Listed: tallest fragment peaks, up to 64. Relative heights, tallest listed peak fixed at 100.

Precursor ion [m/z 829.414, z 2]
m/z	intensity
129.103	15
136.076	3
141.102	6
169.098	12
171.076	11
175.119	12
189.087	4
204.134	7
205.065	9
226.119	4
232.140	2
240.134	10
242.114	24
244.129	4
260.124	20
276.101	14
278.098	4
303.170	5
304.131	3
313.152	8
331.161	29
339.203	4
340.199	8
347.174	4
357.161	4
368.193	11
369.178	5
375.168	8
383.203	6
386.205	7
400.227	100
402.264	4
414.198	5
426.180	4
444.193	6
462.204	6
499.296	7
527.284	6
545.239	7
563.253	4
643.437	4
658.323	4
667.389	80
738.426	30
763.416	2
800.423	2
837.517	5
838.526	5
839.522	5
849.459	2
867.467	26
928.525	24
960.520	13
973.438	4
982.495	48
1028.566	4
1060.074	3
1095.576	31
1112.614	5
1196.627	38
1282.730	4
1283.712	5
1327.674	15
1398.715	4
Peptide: STAAMTLDEAPAVPAGR
Assignment confidence: 0.99
Lower-ranked matches: none in contention
Modifications: none; Molecular formula: C69H116N20O25S; Cleavages seen: 13 of 16; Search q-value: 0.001; Protein's organism: Myxococcus xanthus; Neutral mass: 1656.813 Da
Peak identities:
129.103	15	unassigned
136.076	3	unassigned
141.102	6	internal AP-CO
169.098	12	internal AP
171.076	11	b2-H2O+
175.119	12	y1+
189.087	4	b2+
204.134	7	unassigned
205.065	9	unassigned
226.119	4	internal PAG
232.140	2	y2+
240.134	10	internal APA
242.114	24	b3-H2O+
244.129	4	internal TAA
260.124	20	b3+
276.101	14	unassigned
278.098	4	unassigned
303.170	5	unassigned
304.131	3	internal AMT
313.152	8	b4-H2O+
331.161	29	b4+
339.203	4	internal APAV
340.199	8	unassigned
347.174	4	unassigned
357.161	4	unassigned
368.193	11	unassigned
369.178	5	internal EAPA
375.168	8	internal TAAM
383.203	6	y4-NH3+
386.205	7	unassigned
400.227	100	y4+
402.264	4	unassigned
414.198	5	unassigned
426.180	4	unassigned
444.193	6	b5-H2O+
462.204	6	b5+
499.296	7	y5+
527.284	6	unassigned
545.239	7	b6-H2O+
563.253	4	b6+
643.437	4	unassigned
658.323	4	b7-H2O+
667.389	80	y7+
738.426	30	y8+
763.416	2	unassigned
800.423	2	unassigned
837.517	5	unassigned
838.526	5	unassigned
839.522	5	unassigned
849.459	2	y9-H2O+
867.467	26	y9+
928.525	24	unassigned
960.520	13	unassigned
973.438	4	b10-H2O+
982.495	48	y10+
1028.566	4	unassigned
1060.074	3	unassigned
1095.576	31	y11+
1112.614	5	unassigned
1196.627	38	y12+
1282.730	4	unassigned
1283.712	5	unassigned
1327.674	15	y13+
1398.715	4	y14+

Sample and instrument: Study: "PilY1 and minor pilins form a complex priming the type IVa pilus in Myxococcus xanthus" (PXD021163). The sample analysed here came from Myxococcus xanthus DK 1622. Digestion of the proteins employed trypsin. MS instrument: Q Exactive.